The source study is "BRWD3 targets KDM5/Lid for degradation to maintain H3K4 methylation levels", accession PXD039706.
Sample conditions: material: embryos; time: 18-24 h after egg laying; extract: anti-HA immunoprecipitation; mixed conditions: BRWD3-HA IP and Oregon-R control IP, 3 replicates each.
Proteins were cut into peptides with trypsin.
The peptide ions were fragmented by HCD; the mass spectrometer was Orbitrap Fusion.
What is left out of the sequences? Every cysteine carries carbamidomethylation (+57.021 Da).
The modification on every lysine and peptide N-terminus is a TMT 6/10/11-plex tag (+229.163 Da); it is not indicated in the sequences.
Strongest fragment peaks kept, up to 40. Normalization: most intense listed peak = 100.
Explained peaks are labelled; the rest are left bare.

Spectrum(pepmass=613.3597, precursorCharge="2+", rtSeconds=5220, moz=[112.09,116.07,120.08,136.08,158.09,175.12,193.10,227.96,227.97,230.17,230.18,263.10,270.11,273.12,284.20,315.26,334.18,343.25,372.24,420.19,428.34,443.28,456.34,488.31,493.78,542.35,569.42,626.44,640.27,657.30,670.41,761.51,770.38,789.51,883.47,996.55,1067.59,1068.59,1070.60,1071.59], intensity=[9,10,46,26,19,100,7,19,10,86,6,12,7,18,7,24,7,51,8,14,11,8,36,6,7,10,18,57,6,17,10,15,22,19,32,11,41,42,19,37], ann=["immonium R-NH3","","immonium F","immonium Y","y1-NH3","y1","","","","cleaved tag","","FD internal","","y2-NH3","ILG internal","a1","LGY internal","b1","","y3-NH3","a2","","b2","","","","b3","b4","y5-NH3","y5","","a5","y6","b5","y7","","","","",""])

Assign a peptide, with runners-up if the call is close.
LILGYFDR 0.99

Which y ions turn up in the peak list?
y1, y5, y6 and y7.

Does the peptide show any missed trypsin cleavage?
There are none.